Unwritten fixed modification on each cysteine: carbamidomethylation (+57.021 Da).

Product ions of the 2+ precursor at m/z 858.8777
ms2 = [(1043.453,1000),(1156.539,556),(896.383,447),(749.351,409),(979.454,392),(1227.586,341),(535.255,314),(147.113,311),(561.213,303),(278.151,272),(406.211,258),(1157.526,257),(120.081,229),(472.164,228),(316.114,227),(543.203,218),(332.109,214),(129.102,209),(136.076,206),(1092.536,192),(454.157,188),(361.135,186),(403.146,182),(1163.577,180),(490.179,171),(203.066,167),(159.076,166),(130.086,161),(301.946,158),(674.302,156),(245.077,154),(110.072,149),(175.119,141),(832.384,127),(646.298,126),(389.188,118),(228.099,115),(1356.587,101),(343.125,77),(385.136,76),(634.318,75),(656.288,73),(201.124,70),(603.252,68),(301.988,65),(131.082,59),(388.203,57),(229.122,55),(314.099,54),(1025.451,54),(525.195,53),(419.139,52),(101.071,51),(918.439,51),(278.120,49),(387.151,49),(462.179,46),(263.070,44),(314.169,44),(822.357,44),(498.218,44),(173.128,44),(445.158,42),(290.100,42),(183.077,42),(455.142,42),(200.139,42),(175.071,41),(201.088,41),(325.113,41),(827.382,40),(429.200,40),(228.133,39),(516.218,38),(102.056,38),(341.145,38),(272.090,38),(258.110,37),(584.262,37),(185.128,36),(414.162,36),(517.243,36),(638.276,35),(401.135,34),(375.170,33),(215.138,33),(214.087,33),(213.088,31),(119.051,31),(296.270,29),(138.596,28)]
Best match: ASSDEALFM(ox)DVEQMK
Estimated confidence: 99%
Mods: oxidation on M9; Elemental formula: C71H113N17O28S2; Monoisotopic mass: 1715.7382 Da; Error: +1.5 ppm; Intensity explained: 77%; Backbone bonds with an ion: 12 of 14; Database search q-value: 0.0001; Residues the ladder does not order: A1-S2, S3-D4
Interpreted peaks: {"1043.453": "y_8", "1156.539": "y_9", "896.383": "y_7", "749.351": "y_6", "979.454": "y_8-CH4SO", "1227.586": "y_10", "535.255": "y_4", "147.113": "y_1", "561.213": "b_6", "278.151": "y_2", "406.211": "y_3", "120.081": "F immonium", "472.164": "b_5-H2O", "316.114": "int(DEA)", "543.203": "b_6-H2O", "332.109": "int(SDE)", "129.102": "y_1-H2O", "1092.536": "y_9-CH4SO", "361.135": "b_4", "403.146": "int(SDEA)", "1163.577": "y_10-CH4SO", "490.179": "b_5", "203.066": "int(SD)", "159.076": "b_2", "130.086": "y_1-NH3", "674.302": "b_7", "245.077": "int(DE)", "832.384": "y_7-CH4SO", "389.188": "y_3-NH3", "228.099": "b_3-H2O", "343.125": "b_4-H2O", "634.318": "y_5", "656.288": "b_7-H2O", "131.082": "a_2", "388.203": "y_3-H2O", "314.099": "int(SDE-H2O)", "1025.451": "y_8-H2O", "419.139": "int(SSDE)", "101.071": "Q immonium", "462.179": "a_5", "263.070": "int(M(ox)D)", "314.169": "int(EAL)", "290.100": "int(SSD)", "183.077": "int(EA-H2O)", "175.071": "int(SS)", "201.088": "int(EA)", "429.200": "int(DEAL)", "102.056": "E immonium", "258.110": "int(EQ)", "185.128": "int(AL)", "517.243": "y_4-H2O"}

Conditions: Derived from Arabidopsis thaliana. Conditions of this sample: strain: Columbia-0; genotype: wild type. Enzymatic digestion was performed using trypsin. Instrument used: Q Exactive HF. Fragmentation used: HCD.